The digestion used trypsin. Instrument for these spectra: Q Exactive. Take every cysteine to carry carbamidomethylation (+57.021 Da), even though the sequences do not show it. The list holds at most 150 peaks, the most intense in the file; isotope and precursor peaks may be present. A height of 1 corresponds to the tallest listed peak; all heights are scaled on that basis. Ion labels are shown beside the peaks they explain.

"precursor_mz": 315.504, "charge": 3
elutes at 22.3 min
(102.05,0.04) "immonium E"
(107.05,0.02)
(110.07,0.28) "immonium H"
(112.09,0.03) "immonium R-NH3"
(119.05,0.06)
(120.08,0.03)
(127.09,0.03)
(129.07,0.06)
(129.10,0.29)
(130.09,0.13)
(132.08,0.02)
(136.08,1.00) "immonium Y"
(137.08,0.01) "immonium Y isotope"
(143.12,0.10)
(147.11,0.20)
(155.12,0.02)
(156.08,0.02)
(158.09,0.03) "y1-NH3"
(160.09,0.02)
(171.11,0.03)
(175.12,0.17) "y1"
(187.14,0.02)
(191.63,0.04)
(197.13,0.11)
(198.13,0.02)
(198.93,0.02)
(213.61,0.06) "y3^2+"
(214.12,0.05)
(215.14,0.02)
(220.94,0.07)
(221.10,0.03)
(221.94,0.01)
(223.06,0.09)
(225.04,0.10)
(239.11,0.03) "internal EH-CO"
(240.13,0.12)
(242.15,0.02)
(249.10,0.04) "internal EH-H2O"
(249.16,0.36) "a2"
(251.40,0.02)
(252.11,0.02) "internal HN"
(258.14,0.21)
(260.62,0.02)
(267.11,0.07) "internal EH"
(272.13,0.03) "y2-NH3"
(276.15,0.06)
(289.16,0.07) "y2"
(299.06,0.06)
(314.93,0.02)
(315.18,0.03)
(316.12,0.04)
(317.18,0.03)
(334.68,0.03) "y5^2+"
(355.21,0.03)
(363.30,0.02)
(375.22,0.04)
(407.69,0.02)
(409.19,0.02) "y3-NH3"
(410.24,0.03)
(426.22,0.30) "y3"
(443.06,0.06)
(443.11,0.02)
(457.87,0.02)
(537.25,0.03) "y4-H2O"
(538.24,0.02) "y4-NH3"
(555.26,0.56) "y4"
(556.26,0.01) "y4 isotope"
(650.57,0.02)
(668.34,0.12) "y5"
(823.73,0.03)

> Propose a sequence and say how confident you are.
IYIEHNR
Posterior probability: 0.99
Other contenders: none in contention